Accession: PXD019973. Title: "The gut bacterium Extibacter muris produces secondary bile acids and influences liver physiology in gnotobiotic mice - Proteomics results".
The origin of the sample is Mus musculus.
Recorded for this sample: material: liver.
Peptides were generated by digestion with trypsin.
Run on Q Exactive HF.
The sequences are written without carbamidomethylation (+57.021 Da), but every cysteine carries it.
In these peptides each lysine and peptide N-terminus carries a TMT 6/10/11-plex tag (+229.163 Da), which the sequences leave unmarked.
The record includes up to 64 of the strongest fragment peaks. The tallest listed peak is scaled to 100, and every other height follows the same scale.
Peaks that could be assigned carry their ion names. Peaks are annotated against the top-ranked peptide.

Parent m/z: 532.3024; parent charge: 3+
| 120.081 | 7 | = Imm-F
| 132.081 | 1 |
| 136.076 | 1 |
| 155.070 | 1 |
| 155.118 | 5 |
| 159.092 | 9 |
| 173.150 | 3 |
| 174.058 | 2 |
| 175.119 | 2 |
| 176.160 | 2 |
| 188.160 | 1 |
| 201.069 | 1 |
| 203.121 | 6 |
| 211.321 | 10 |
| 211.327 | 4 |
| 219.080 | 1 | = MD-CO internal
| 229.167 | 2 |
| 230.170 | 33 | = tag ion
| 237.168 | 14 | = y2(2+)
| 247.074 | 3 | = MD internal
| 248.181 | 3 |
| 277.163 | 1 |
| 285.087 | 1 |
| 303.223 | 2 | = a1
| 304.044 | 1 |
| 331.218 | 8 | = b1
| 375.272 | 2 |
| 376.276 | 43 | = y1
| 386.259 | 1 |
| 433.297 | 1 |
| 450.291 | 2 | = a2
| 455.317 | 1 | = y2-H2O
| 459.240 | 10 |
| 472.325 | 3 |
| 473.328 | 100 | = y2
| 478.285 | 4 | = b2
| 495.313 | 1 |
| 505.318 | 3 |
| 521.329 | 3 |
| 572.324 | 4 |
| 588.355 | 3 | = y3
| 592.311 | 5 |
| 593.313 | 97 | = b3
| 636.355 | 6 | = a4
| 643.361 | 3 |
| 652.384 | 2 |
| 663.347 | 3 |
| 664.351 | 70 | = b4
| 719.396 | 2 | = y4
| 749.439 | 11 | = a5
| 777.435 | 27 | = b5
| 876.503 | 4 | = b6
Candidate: TFDAIVMDPK
Estimated confidence: 0.99
Mods: only the fixed ones; Chemical formula: C67[13C]8H121N13[15N]2O20S; Monoisotopic mass: 1593.8842 Da; Precursor error: +0.7 ppm; Intensity explained: 81%; Bonds covered: 9 of 9; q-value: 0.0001; Protein's organism: Mus musculus; Neutral mass: 1593.885 Da; Order not shown by the fragments: none